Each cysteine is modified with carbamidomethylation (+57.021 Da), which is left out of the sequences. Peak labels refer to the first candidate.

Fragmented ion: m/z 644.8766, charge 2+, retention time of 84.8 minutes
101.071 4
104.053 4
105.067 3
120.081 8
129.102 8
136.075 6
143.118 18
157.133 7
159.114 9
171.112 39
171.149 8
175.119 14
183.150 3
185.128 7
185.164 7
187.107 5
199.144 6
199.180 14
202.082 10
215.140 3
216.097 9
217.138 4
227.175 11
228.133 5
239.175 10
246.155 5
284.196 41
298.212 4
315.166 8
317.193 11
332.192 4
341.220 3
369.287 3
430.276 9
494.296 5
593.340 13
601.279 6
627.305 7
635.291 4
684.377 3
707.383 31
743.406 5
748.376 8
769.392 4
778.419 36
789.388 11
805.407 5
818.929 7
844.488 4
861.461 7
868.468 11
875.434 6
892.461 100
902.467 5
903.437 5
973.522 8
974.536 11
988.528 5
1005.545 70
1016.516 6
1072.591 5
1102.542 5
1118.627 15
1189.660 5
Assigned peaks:
y1 +R	175.119
y2 +A	246.155
y3 +A	317.193
y4 +I	430.276
y5 +Y	593.340
y6 +N	707.383
y7 +A	778.419
y8 +N	892.461
y9 +L	1005.545
y10 +I	1118.627
y11 +A	1189.660
b2 +VA	171.112
b3 +I	284.196
y8-NH3	875.434
b5-NH3	494.296
a2	143.118
int(AI-CO)	157.133
int(AI)	185.128
int(IL-CO)	199.180
int(IL)	227.175
int(LN)	228.133
int(AIL)	298.212
int(ILN)	341.220
Imm-Y	136.075
Top candidate: VAILNANYIAAR
Assignment confidence: 90%
Formula: C58H97N17O16
Precursor error: +6.8 ppm
Bonds covered: 11 of 11
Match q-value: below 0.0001
Measured neutral mass: 1287.739 Da

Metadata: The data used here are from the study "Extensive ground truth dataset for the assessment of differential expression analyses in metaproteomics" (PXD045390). FASP (pure cultures, matrix 1) or S-Trap (matrices 2, 3) lysis and tryptic digestion, C18 desalting; peptides mixed at defined ratios; 1 µg on 75 cm C18 nanoLC, 140 min gradient, Orbitrap Exploris 480 DDA top15. The protease here was trypsin. The measurements used Orbitrap Exploris 480 as the mass spectrometer and HCD for fragmentation.